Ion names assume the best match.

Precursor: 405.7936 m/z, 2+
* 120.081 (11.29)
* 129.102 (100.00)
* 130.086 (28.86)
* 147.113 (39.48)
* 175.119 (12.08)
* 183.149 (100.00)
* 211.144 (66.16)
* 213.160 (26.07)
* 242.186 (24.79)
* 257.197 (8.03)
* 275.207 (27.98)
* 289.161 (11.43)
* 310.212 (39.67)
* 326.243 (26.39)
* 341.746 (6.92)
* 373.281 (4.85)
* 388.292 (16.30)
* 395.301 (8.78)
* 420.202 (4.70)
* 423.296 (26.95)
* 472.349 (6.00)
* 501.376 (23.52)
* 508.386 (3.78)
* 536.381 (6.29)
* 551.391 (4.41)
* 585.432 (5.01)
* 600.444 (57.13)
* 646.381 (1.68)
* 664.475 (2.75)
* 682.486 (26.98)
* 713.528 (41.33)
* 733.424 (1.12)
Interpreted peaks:
147.11 y1
275.21 y2
388.29 y3
501.38 y4
600.44 y5
713.53 y6
211.14 b2
310.21 b3
423.30 b4
536.38 b5
664.48 b6
129.10 y1-H2O
130.09 y1-NH3
257.20 y2-H2O
183.15 a2
395.30 a4
508.39 a5
213.16 int LV
242.19 int LK
326.24 int LVL
Suggested sequence: PLVLLKK
Probability correct: 99%
Modified residues: none | Elemental formula: C40H75N9O8 | Theoretical neutral mass: 809.5739 Da | Explained intensity: 87% | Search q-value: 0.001 | Source protein: X-ray repair cross-complementing protein 6 (XRCC6, P12956) | Location: 352-358 | Organism: Homo sapiens | Residues whose order the peaks leave open: none

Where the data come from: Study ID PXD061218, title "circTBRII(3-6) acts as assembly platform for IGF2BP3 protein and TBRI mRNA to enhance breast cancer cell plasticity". The specimen is from Homo sapiens. The sample: strain: MDA-MB-231; material: cell lysate; extract: RNA pull-down with biotinylated antisense probe, on-bead tryptic digest. Proteolysis: trypsin. Mass spectrometer: Orbitrap Exploris 480. Fragmentation method: HCD.